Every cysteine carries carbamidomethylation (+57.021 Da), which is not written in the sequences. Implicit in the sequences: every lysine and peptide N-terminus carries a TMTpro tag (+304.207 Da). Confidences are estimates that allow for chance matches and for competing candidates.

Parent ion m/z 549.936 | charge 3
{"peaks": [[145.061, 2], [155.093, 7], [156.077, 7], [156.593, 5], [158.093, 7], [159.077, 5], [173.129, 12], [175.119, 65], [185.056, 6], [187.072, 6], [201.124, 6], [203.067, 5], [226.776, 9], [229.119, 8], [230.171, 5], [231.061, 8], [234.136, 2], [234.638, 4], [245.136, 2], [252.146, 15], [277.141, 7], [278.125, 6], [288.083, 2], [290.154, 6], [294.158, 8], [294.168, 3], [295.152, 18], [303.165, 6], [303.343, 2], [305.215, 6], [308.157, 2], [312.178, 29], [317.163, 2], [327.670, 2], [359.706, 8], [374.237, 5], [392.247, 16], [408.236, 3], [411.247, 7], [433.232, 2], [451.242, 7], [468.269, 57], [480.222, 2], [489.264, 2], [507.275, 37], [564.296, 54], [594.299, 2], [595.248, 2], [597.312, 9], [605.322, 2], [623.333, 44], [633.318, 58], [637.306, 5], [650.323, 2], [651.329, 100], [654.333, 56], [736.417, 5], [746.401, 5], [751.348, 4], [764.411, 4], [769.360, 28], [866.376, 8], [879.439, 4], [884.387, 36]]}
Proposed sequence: SDGSLDDGEGVHR (high, 99%)
Modified residues: only the fixed ones
Elemental formula: C60[13C]7H107N19[15N]2O27
Intensity explained: 88%
Bond coverage: 12 of 12
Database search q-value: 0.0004
Neutral mass: 1646.786 Da
Peaks accounted for: 175.12 (y1), 312.18 (y2), 156.59 (y2 2+), 411.25 (y3), 468.27 (y4), 234.64 (y4 2+), 597.31 (y5), 654.33 (y6), 327.67 (y6 2+), 769.36 (y7), 884.39 (y8), 392.25 (b1), 507.28 (b2), 564.30 (b3), 651.33 (b4), 764.41 (b5), 879.44 (b6), 158.09 (y1-NH3), 294.17 (y2-H2O), 295.15 (y2-NH3), 451.24 (y4-NH3), 290.15 (y5-H2O 2+), 637.31 (y6-NH3), 751.35 (y7-H2O), 866.38 (y8-H2O), 489.26 (b2-H2O), 633.32 (b4-H2O), 746.40 (b5-H2O), 623.33 (a4), 736.42 (a5), 145.06 (GS internal), 159.08 (GE-CO internal), 173.13 (SL-CO internal), 187.07 (GE internal), 201.12 (SL internal), 203.07 (DD-CO internal), 229.12 (LD internal), 231.06 (DD internal), 288.08 (DDG internal), 294.16 (GVH internal), 305.22 (cleaved tag)

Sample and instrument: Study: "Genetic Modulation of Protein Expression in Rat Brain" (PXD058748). Sample origin: Rattus norvegicus. Experimental condition: material: whole brain. Protease used: trypsin. Recorded with HCD fragmentation (instrument: Orbitrap Fusion).